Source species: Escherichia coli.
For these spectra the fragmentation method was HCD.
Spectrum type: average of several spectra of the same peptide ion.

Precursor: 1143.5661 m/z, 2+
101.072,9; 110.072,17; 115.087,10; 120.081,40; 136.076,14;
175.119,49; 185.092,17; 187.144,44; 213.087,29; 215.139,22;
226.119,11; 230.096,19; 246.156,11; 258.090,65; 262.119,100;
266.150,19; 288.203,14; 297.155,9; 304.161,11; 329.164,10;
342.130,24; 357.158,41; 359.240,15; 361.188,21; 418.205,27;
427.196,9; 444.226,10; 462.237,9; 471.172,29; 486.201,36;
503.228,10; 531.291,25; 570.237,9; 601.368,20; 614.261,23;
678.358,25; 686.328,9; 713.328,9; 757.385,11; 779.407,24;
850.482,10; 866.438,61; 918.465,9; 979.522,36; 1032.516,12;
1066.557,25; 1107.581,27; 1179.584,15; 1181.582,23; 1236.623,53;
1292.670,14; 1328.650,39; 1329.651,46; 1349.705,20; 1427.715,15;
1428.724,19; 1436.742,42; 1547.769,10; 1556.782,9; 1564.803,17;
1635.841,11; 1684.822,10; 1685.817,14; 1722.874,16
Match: FN[Deamidated]VTTSAQSIEQLSTFLNER, probability 0.95
Chemical formula: C99H156N26O36
From protein: Anaerobic glycerol-3-phosphate dehydrogenase subunit A (glpA, P0A9C0)
Protein positions: 486-505
Fragment ions: imm. Q (101.072), imm. F (120.081), y1 (175.119), y2 (304.161), y3 (418.205), y4 (531.291), y5 (678.358), y6 (779.407), y7 (866.438), y8 (979.522), y9 (1107.581), y10 (1236.623), y11 (1349.705), y12 (1436.742), y13-NH3 (1547.769), y13 (1564.803), y14 (1635.841), y15 (1722.874)